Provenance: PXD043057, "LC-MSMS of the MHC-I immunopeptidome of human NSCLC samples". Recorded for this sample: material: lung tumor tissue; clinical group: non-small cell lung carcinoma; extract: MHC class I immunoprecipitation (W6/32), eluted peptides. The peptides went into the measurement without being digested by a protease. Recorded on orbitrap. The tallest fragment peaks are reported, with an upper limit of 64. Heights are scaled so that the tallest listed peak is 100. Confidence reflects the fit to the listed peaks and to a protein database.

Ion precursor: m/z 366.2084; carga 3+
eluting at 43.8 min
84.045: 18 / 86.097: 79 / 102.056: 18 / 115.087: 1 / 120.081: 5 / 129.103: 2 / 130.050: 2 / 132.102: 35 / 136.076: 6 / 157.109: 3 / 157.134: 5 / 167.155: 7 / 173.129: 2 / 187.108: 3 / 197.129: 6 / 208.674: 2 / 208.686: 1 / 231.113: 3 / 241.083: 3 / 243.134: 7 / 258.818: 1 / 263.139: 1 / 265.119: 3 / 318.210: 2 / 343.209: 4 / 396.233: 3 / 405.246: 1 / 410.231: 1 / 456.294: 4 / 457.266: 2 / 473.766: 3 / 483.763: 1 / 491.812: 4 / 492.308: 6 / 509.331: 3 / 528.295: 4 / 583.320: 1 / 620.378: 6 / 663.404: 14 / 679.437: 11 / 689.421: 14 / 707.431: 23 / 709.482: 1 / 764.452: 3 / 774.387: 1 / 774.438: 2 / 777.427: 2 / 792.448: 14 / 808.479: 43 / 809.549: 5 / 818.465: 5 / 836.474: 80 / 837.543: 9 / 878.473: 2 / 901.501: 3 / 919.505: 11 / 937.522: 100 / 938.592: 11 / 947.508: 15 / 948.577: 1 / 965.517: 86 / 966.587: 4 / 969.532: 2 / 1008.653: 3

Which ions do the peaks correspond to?
y1 +L 132.10
b4 509.33
b6 +PT 707.43
b7 +E 836.47
b8 +E 965.52
y2-H2O 243.13
b4-NH3 492.31
b6-H2O 689.42
b7-H2O 818.47
b7-NH3^2 410.23
b8-H2O 947.51
a6 679.44
a7 808.48
a8 937.52
int. VP 197.13
imm(E-H2O) 84.05
imm(L/I) 86.10
imm(E) 102.06

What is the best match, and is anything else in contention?
RPRVPTEEL [confident]